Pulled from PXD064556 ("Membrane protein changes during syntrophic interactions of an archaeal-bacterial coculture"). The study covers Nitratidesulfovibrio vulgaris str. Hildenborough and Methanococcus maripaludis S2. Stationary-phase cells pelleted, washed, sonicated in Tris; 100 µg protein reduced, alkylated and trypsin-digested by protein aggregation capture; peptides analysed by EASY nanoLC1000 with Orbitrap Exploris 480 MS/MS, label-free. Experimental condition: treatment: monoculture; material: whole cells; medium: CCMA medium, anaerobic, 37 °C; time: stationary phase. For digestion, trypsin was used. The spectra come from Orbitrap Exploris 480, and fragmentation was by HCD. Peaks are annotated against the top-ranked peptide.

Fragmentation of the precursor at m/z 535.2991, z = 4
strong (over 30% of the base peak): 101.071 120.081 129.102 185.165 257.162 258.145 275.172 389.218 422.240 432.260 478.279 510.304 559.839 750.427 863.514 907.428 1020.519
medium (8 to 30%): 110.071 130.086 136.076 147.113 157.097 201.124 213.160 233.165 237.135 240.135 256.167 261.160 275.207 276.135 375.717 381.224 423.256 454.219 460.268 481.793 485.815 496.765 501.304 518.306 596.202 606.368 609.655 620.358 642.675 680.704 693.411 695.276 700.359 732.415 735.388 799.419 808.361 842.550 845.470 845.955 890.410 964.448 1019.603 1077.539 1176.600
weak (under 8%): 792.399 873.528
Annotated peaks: {"147.113": "y1", "381.224": "y3", "478.279": "y4", "606.368": "y5", "693.411": "y6", "750.427": "y7", "375.717": "y7++", "863.514": "y8", "432.260": "y8++", "481.793": "y9++", "1019.603": "y10", "510.304": "y10++", "559.839": "y11++", "609.655": "y18+++", "642.675": "y19+++", "213.160": "b2", "620.358": "b6", "735.388": "b7", "792.399": "b8", "907.428": "b9", "454.219": "b9++", "1020.519": "b10", "1176.600": "b12", "129.102": "y1-H2O", "130.086": "y1-NH3", "460.268": "y4-H2O", "732.415": "y7-H2O", "423.256": "y8-H2O++", "501.304": "y10-H2O++", "890.410": "b9-NH3", "185.165": "a2", "157.097": "internal VG", "237.135": "internal VH", "240.135": "internal LGS-H2O", "256.167": "internal VGV", "258.145": "internal LGS", "110.071": "H immonium"}
Sequences that fit:
1. VIVHGNN(+0.98)GDIVGVLGSKPPHK (highly likely, 90%)
2. VIVHGN(+0.98)NGDIVGVLGSKPPHK (less likely, 5%)
The doubt is over which residue is modified.
Bond coverage: 16 of 20 | Source protein: Endoglucanase (MMP1116, Q6LY75) | Residues: 97-117 | Organism: Methanococcus maripaludis | Order not shown by the fragments: V1-I2, H4-N6, P19-H20